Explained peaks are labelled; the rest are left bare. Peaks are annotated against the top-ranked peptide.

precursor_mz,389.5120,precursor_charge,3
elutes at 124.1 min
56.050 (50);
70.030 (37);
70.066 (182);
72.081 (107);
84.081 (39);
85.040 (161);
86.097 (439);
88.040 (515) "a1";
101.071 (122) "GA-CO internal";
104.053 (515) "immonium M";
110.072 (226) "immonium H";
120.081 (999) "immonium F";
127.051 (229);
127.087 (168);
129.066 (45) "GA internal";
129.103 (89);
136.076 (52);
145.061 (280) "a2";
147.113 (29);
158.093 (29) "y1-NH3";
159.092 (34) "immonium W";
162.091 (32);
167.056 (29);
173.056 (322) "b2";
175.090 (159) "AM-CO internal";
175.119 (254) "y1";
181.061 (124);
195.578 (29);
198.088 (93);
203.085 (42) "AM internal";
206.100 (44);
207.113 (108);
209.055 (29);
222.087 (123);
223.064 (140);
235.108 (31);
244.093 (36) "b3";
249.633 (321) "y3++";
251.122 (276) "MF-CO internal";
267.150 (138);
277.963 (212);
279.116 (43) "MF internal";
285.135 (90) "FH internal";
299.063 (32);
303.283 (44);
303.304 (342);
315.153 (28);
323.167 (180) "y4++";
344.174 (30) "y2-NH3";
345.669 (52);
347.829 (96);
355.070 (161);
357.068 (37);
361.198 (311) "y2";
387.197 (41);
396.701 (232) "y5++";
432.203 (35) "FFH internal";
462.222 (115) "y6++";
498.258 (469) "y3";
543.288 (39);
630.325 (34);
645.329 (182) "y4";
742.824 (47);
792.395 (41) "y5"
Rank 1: DGAMFFHWR
Certainty: 99%
Close rivals: none
Mass error: +1.2 ppm
Matched intensity: 62%
Backbone bonds with an ion: 7 of 8
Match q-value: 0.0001
Protein's organism: Mus musculus
Measured neutral mass: 1165.514 Da
Residues whose order the peaks leave open: D1-G2

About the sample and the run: Sample species: Mus musculus. Conditions of this sample: strain: TSGFP trophoblast stem cell line; material: trophoblast stem cells; genotype: Tbl1x-3xFlag overexpression; treatment: PD0325901; dose: 3 µM; extract: anti-FLAG co-immunoprecipitation of nuclear extract, on-bead digest; method: Q Exactive HF. Enzyme used for proteolysis: trypsin. How were the ions fragmented? By HCD.